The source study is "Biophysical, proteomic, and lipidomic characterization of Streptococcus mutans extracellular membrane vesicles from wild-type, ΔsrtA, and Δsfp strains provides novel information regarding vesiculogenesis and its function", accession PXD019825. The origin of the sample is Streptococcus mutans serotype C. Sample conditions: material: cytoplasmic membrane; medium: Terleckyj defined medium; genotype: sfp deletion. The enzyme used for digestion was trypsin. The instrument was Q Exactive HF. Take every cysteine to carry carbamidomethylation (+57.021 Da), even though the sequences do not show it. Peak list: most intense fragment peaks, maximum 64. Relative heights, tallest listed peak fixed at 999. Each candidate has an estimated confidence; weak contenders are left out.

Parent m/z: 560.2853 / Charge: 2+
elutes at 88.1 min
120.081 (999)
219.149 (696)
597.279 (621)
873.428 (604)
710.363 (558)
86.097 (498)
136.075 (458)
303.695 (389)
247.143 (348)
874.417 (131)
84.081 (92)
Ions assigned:
- immonium L/I, 86.10
- immonium F, 120.08
- immonium Y, 136.08
- a2+, 219.15
- b2+, 247.14
- y5+, 597.28
- y6+, 710.36
- y7+, 873.43
Peptide: VFYIGSMFR
How sure: 90%
Molecular formula: C54H78N12O12S; Bonds covered: 3 of 8; Protein match: Histidine--tRNA ligase (hisS, Q8CWW2); Protein's organism: Streptococcus mutans; Order not shown by the fragments: V1-F2, G5-R9